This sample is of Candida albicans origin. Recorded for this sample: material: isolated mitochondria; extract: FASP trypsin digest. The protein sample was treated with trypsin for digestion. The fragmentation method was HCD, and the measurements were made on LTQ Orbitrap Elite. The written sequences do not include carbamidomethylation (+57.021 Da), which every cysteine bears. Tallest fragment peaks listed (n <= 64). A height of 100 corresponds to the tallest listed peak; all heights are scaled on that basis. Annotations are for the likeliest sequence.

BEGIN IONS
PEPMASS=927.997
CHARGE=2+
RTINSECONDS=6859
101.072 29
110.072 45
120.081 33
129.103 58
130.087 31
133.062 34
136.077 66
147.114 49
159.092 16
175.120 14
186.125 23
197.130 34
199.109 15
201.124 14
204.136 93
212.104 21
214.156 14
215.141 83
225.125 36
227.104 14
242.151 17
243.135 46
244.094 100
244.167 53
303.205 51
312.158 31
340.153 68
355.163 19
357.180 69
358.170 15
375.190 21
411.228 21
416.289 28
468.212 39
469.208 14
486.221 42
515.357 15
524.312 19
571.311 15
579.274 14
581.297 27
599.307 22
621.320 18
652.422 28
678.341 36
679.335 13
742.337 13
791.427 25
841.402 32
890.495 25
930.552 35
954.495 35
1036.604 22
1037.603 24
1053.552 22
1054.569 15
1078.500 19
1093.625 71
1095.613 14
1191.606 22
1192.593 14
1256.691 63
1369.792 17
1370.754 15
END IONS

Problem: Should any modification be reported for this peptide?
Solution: No, none to report.

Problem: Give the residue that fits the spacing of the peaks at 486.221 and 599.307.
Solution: The difference is 113.086, which corresponds to leucine or isoleucine (L/I), residue mass 113.084.

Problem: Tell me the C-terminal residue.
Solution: Lysine, symbol K.

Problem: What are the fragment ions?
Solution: 244.094 int. DQ, 204.136 y2, 215.141 a2, 1093.625 y10, 357.180 int. LDQ, 340.153 b3-H2O, 136.077 immonium Y, 1256.691 y11, 129.103 y1-H2O, 303.205 y3, 147.114 y1, 243.135 b2, 110.072 immonium H, 486.221 b4, 468.212 b4-H2O, 225.125 b2-H2O, 130.087 y1-NH3, 101.072 immonium Q, 416.289 y4, 652.422 y6, 581.297 b5-H2O, 1037.603 y9 iso1, 186.125 y2-H2O, 599.307 b5, 1036.604 y9, 621.320 int. PTWHV, 1369.792 y12, 242.151 int. QL, 159.092 immonium W, 199.109 int. PT, 515.357 y5, 571.311 a5, 214.156 int. QL-CO

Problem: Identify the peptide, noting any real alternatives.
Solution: ELDQLYGPTWHVIVGK (confident)

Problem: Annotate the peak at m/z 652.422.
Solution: The annotation at m/z 652.422 is y6, which stands for the last 6 residues (HVIVGK), charge 1+.

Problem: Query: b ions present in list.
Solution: b2, b4 and b5.

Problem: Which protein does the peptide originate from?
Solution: Dynein light chain (CAALFM_C201440CA, A0A1D8PGE0), residues 47 to 62.

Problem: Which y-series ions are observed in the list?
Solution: y1, y2, y3, y4, y5, y6, y9, y10, y11 and y12.